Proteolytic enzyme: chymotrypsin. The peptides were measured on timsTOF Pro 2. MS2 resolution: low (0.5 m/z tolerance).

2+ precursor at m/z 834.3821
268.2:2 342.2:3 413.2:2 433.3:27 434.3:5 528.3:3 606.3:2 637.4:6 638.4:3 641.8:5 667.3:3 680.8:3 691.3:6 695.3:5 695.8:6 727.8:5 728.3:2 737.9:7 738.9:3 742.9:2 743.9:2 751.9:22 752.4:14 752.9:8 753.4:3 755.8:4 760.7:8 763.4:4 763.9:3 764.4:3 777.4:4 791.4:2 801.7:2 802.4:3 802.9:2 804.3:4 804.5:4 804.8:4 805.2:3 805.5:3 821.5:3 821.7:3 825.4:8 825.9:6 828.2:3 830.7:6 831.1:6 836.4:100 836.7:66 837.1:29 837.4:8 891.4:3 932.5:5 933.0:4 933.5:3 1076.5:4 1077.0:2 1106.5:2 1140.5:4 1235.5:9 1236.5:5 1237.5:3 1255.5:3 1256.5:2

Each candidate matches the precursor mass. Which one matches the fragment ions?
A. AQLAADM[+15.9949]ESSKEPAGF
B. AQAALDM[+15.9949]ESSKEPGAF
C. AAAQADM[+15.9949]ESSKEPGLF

C
How many b and y ions match? 2 for A, 3 for B and 15 for C.

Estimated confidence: secure, 99%
Fragment matches:
y4: 433.3
b15^2: 751.9
b12: 1235.5
y4 13C: 434.3
b12 13C: 1236.5
y10: 1140.5
y7: 777.4
b8: 804.5
b4: 342.2
b6: 528.3
b9: 891.4
y11: 1255.5
b5: 413.2
y11 13C: 1256.5
b11: 1106.5